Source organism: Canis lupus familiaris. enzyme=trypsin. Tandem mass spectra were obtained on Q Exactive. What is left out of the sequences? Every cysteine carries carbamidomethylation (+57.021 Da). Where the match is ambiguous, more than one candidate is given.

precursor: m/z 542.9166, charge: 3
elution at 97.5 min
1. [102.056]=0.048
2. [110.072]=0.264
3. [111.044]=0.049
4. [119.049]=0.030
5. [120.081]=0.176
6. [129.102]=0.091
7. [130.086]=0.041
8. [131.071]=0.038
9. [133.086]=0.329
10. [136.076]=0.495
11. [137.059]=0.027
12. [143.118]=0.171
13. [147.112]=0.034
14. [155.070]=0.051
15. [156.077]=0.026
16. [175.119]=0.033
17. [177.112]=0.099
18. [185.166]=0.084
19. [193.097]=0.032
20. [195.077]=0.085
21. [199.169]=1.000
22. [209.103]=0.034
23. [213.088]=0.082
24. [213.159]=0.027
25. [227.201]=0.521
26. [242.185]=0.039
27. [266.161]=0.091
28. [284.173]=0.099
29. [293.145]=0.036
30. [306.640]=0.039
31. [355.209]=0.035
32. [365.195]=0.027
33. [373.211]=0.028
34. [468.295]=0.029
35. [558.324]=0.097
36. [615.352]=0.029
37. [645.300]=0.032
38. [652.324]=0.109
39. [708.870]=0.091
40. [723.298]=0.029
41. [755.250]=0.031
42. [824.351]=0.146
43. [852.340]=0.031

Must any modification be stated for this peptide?
Yes, modified as follows: cyclisation to pyroglutamate on the N-terminus.

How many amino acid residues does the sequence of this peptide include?
Its length is 13 residues.

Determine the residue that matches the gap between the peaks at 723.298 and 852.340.
Gap 129.042: glutamate (E), residue mass 129.043.

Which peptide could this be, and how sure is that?
(pyro)-QEPDRNECFLAHK [very strong]

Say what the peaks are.
110.072 = imm. H | 120.081 = imm. F | 824.351 = a7 | 284.173 = y2 | 266.161 = y2-H2O | 129.102 = y1-H2O | 213.088 = a2 | 102.056 = imm. E | 130.086 = y1-NH3 | 355.209 = y3 | 147.112 = y1 | 645.300 = y10++ | 852.340 = b7 | 615.352 = y5 | 468.295 = y4 | 723.298 = b6

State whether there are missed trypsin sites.
The number of missed sites is 1: after R5.

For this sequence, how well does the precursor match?
m/z calculated: 542.9158. Resulting error: +1.4 ppm.